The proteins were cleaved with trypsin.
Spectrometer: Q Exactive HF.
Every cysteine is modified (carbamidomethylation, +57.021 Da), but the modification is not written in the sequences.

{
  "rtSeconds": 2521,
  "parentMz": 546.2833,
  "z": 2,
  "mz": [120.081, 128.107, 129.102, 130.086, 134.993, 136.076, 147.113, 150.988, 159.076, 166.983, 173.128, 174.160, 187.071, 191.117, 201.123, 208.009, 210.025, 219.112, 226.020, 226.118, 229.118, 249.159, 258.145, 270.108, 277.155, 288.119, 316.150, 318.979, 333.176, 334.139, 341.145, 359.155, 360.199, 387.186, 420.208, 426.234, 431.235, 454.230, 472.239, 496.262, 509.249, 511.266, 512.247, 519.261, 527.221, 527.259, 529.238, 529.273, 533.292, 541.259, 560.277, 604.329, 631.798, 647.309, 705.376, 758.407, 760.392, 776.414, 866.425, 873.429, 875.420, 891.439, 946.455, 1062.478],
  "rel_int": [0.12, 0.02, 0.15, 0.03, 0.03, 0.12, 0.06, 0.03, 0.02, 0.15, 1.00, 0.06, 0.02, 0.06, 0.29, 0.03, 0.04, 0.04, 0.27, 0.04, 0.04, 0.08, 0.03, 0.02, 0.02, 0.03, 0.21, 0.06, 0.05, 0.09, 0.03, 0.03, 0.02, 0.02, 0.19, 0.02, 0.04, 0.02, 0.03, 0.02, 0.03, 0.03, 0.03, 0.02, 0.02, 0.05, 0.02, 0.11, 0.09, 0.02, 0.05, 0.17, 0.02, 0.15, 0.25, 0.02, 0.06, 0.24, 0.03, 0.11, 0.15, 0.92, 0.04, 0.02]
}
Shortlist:
1) SLDATALSGEK (prob. 99%)
Modifications: none
Elemental formula: C45H78N12O19
Calculated mass: 1090.5506 Da
Mass error: +1.3 ppm
Explained intensity: 64%
Bond coverage: 8 of 10
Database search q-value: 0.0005
Protein: DUF1129 domain-containing protein (JH395_02245, A0A0G9FBT3)
Observed mass: 1090.552 Da
Labelled peaks: y1 147.113, y3 333.176, y4 420.208, y5 533.292, y6 604.329, y7 705.376, y8 776.414, y9 891.439, b2 201.123, b3 316.150, b4 387.186, y1-H2O 129.102, y1-NH3 130.086, y2-H2O 258.145, y8-H2O 758.407, y9-H2O 873.429, b6-H2O 541.259, a2 173.128, DA-CO internal 159.076, DA internal 187.071, LD internal 229.118, DAT-H2O internal 270.108, DAT internal 288.119, DATA internal 359.155